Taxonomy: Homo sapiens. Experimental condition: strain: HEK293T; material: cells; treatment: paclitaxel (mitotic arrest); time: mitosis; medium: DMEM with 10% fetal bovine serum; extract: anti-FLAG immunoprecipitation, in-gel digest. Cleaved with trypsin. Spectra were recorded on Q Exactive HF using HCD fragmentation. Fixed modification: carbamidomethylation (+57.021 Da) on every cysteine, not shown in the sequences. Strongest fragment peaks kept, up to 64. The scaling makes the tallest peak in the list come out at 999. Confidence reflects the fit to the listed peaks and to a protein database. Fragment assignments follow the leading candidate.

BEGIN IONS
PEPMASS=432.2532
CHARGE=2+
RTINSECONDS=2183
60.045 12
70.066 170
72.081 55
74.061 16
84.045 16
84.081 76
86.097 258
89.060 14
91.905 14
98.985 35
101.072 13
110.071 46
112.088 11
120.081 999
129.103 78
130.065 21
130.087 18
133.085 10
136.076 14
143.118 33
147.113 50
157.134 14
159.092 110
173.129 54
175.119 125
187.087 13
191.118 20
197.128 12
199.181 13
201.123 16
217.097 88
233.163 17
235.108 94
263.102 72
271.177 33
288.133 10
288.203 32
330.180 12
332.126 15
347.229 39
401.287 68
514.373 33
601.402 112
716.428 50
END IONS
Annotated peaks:
y1 +R: 175.119
y2 +L: 288.203
y3 +L: 401.287
y4 +L: 514.373
y5 +S: 601.402
y6 +D: 716.428
b2 +FD: 263.102
y2-NH3: 271.177
b3-H2O: 332.126
a2: 235.108
int. SL-CO: 173.129
int. SL: 201.123
immonium S: 60.045
immonium L/I: 86.097
immonium R-NH3: 112.088
immonium F: 120.081
Interpretation: FDSLLLR
Confidence: 0.99
Monoisotopic mass: 862.4913 Da
Explained intensity: 66%
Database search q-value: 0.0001
From protein: Zinc finger CCCH-type with G patch domain-containing protein (ZGPAT, Q8N5A5)
Location: 250-256
Species: Homo sapiens
Neutral mass: 862.492 Da
Order not shown by the fragments: none